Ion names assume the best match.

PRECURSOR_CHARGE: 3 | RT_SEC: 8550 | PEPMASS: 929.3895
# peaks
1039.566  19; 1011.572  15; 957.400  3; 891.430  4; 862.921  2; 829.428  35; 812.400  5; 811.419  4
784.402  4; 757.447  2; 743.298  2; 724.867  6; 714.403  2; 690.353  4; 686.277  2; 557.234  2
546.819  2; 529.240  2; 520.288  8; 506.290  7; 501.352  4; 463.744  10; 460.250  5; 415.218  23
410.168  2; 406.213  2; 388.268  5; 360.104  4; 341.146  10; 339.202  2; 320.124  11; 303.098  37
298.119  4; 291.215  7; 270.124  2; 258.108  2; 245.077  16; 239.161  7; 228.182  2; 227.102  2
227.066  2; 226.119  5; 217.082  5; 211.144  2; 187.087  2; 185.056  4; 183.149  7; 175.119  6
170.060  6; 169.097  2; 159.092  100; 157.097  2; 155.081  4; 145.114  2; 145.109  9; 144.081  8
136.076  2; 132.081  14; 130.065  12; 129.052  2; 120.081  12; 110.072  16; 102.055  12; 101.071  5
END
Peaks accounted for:
immonium Q 101.071
immonium E 102.055
immonium F 120.081
cleaved tag 145.109
internal-GV 157.097
immonium W 159.092
internal-PL-CO 183.149
internal-PL 211.144
internal-ED-CO 217.082
internal-PQ 226.119
internal-ED-H2O 227.066
internal-ED 245.077
y2 320.124
internal-LPQ 339.202
internal-PQD 341.146
internal-DED 360.104
b6-H2O^2 406.213
b6^2 415.218
b7^2 463.744
b8^2 520.288
b11^2 690.353
b5 714.403
b12-H3PO4^2 724.867
b6-H2O 811.419
b6-NH3 812.400
b6 829.428
b14-H3PO4^2 862.921
b15-H3PO4^2 891.430
a8 1011.572
b8 1039.566
Candidate: [iTRAQ4plex]-LGNREDPLPQDS[Phospho]FEGVDEDEWD
Confidence: probable, 90%
Mods: an iTRAQ 4-plex tag on the N-terminus and phosphorylation on S12; Chemical formula: C113[13C]3H169N29[15N]O48P; Calculated monoisotopic mass: 2785.1514 Da; Precursor mass error: -1.7 ppm; Backbone bonds with an ion: 6 of 21; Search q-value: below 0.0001; Protein: Coronin-7 (Coro7, Q9D2V7); Measured neutral mass: 2785.147 Da; Order taken from the database: L1-E5, P9-D11, S12-E20, W21-D22

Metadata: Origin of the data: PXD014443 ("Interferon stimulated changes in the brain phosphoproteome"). Organism: Mus musculus. The sample: material: primary astrocytes; extract: singly phosphorylated peptides; fraction: 2. The sample was digested using trypsin. Which instrument? Q Exactive.